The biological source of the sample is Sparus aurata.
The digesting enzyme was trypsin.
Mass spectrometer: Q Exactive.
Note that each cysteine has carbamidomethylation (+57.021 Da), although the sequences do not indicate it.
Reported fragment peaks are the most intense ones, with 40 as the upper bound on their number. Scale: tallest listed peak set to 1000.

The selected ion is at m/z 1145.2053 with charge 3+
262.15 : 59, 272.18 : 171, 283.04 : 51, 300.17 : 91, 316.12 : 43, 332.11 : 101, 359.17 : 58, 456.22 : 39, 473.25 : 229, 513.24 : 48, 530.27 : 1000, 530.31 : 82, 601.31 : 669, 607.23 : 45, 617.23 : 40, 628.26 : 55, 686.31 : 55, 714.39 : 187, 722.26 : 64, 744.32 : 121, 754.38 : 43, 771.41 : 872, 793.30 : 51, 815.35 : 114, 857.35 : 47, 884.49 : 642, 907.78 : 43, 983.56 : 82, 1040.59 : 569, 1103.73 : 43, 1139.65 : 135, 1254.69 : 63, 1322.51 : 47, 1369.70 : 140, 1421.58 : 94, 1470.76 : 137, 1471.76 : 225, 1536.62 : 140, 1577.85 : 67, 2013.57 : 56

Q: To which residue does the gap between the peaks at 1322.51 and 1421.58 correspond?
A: With a residue mass of 99.07, valine (V) matches the gap of 99.07.

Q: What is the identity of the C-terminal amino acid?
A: That is arginine (R).

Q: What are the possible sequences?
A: WIEDEAAN[+0.9840]GGYDVDISNITDDVGVLGIAGPNSR [probable]

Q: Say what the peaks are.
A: 530.27 = y5, 771.41 = y8, 601.31 = y6, 884.49 = y9, 1040.59 = y11, 473.25 = y4, 1471.76 = y15 iso1, 714.39 = y7, 272.18 = a2, 1369.70 = y14, 1536.62 = b14, 1470.76 = y15, 1139.65 = y12, 744.32 = b6, 815.35 = b7, 332.11 = int(TDD), 1421.58 = b13, 300.17 = b2, 983.56 = y10, 1254.69 = y13, 262.15 = y2, 359.17 = y3-17, 513.24 = y5-17, 1322.51 = b12, 754.38 = y8-17, 316.12 = int(DEA), 456.22 = y4-17

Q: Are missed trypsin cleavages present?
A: It has none.

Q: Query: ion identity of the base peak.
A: The ion observed at m/z 530.27 is y5. It represents the last 5 residues (GPNSR), charge 1+.

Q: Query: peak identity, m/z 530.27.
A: m/z 530.27: y5, the last 5 residues (GPNSR), charge 1+.